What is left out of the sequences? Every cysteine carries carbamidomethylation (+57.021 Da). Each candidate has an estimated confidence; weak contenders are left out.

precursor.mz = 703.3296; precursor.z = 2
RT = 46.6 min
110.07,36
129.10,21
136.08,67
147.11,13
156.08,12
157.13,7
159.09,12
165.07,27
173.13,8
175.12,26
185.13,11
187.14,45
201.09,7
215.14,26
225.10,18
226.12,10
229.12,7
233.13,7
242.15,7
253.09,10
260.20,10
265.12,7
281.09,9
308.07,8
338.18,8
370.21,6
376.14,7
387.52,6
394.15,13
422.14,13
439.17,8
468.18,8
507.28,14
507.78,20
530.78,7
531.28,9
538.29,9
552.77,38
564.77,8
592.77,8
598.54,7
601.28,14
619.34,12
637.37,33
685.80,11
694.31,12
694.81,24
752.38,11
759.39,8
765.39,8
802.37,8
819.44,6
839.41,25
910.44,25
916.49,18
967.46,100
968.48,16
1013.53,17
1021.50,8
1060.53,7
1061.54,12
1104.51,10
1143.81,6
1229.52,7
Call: WDHGASDVSLYR (prob. 99%)
Modified residues: none; From protein: Collagen alpha-1(XII) chain (COL12A1, Q99715); Residues: 1675-1686; Protein's organism: Homo sapiens; Order not shown by the fragments: W1-D2, G4-A5, S9-L10
Assignments: immonium H 110.07; immonium Y 136.08; immonium W 159.09; y1 175.12; y2 338.18; b7-H2O++ 376.14; b3 439.17; y4 538.29; y10++ 552.77; y11-H2O++ 601.28; y5 637.37; parent-H2O++ 694.31; parent-NH3++ 694.81; y6 752.38; y7 839.41

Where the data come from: The sample is from Homo sapiens. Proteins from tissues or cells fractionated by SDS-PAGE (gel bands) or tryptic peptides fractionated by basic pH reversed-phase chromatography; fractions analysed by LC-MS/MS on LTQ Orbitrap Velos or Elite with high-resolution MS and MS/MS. Experimental condition: clinical group: histologically normal; time: adult; material: ovary; extract: basic reversed-phase peptide fractionation; method: basic reversed-phase fractionation, LTQ Orbitrap Elite; fraction: 04. Which fragmentation method? HCD.